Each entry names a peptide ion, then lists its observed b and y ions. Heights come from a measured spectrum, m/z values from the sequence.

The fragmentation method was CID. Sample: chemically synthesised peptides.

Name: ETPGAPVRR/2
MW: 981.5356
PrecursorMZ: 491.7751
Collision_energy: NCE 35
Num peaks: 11
175.119 8 y1
264.174 3 y4^2+
299.693 2 y5^2+
328.150 3 b3
376.730 100 y7^2+
427.254 95 y8^2+
456.209 1 b5
527.341 13 y4
655.400 3 y6
752.453 5 y7
808.431 7 b8

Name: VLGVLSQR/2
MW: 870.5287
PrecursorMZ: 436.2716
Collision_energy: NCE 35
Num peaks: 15
175.119 2 y1
213.160 31 b2
270.181 8 b3
303.178 3 y2
330.195 1 y6^2+
369.250 27 b4
386.737 6 y7^2+
390.210 23 y3
482.334 13 b5
503.294 57 y4
569.366 1 b6
602.362 5 y5
659.383 100 y6
697.424 1 b7
772.468 3 y7

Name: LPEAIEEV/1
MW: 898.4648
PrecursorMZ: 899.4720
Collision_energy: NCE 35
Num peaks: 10
340.187 9 b3
376.171 1 y3
411.224 43 b4
489.255 1 y4
524.308 46 b5
560.293 3 y5
653.350 66 b6
689.335 1 y6
782.393 100 b7
786.388 14 y7

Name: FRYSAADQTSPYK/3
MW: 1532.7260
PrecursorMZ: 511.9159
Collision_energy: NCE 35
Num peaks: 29
298.158 3 y5^2+
304.177 6 b2
310.176 6 y2
313.158 6 b5^2+
348.677 30 b6^2+
362.187 21 y6^2+
406.190 62 b7^2+
407.229 27 y3
419.701 41 y7^2+
455.219 15 y8^2+
467.240 5 b3
470.220 81 b8^2+
490.738 10 y9^2+
494.261 100 y4
520.743 21 b9^2+
534.254 2 y10^2+
554.272 2 b4
564.259 20 b10^2+
595.309 67 y5
612.786 5 b11^2+
615.786 2 y11^2+
625.309 26 b5
694.318 24 b12^2+
696.346 43 b6
723.367 21 y6
811.373 16 b7
838.394 14 y7
909.431 2 y8
939.432 3 b8